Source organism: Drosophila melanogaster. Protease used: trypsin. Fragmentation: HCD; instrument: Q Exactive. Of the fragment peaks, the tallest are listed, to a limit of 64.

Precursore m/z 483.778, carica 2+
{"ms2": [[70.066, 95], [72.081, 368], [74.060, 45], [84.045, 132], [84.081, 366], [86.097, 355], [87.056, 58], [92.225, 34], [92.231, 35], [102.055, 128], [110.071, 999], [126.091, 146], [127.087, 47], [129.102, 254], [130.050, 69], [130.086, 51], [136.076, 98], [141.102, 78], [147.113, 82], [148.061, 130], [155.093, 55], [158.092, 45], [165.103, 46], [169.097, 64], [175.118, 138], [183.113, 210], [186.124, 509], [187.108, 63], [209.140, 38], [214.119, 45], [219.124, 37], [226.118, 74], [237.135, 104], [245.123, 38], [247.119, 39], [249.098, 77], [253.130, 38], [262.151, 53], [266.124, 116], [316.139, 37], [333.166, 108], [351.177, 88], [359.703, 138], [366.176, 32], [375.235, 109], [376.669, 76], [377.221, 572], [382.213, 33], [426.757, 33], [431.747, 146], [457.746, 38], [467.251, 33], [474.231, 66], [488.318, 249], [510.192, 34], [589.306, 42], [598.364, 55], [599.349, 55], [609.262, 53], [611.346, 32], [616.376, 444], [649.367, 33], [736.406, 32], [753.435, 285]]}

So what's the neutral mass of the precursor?
965.541 Da; that is (m/z − 1.00728) times 2.

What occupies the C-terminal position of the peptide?
R = arginine.

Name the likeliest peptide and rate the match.
NVHQLLSR
Assignment confidence: almost certain

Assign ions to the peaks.
175.118 y1, 262.151 y2, 375.235 y3, 488.318 y4, 616.376 y5, 753.435 y6, 377.221 y6 2+, 426.757 y7 2+, 214.119 b2, 351.177 b3, 158.092 y1-NH3, 245.123 y2-NH3, 598.364 y5-H2O, 599.349 y5-NH3, 736.406 y6-NH3, 333.166 b3-H2O, 87.056 a1, 186.124 a2, 209.140 VH-CO internal, 237.135 VH internal, 266.124 HQ internal, 72.081 V immonium, 84.045 Q-NH3 immonium, 86.097 L/I immonium, 110.071 H immonium

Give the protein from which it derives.
Larval serum protein 1 alpha chain (Lsp1alpha, P11995), residues 357 to 364 (shared; other genes: 1).

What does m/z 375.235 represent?
That's y3 at m/z 375.235, in other words the last 3 residues (LSR), charge 1+.

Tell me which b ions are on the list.
b2 and b3.

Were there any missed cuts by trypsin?
It has none.